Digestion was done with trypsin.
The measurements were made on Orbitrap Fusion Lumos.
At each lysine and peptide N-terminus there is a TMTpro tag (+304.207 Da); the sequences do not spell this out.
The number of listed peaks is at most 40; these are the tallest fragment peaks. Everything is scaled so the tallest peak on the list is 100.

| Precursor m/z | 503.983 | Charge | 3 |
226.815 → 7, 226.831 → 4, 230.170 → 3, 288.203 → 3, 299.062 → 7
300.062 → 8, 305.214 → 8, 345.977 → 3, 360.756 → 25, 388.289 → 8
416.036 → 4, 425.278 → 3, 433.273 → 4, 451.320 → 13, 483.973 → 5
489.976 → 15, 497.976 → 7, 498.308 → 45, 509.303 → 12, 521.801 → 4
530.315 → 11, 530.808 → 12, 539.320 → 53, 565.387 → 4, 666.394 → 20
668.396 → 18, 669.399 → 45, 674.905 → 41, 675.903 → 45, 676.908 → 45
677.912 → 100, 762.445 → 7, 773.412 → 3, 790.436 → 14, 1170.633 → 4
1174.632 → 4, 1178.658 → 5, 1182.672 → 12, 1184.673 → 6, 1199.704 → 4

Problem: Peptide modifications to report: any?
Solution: No, there is none to report.

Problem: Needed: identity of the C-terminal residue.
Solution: Lysine, symbol K.

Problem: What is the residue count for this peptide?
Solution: Number of residues: 7.

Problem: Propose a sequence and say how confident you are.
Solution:
1) AREELRK (good, 90%)

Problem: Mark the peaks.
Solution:
451.320 → y1
360.756 → y3++
425.278 → y4++
790.436 → b4
530.315 → b6++
773.412 → b4-NH3
521.801 → b6-NH3++
762.445 → a4
497.976 → parent-H2O+++
498.308 → parent-NH3+++
305.214 → whole tag

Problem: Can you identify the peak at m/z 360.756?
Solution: m/z 360.756: y3++, the last 3 residues (LRK), charge 2+.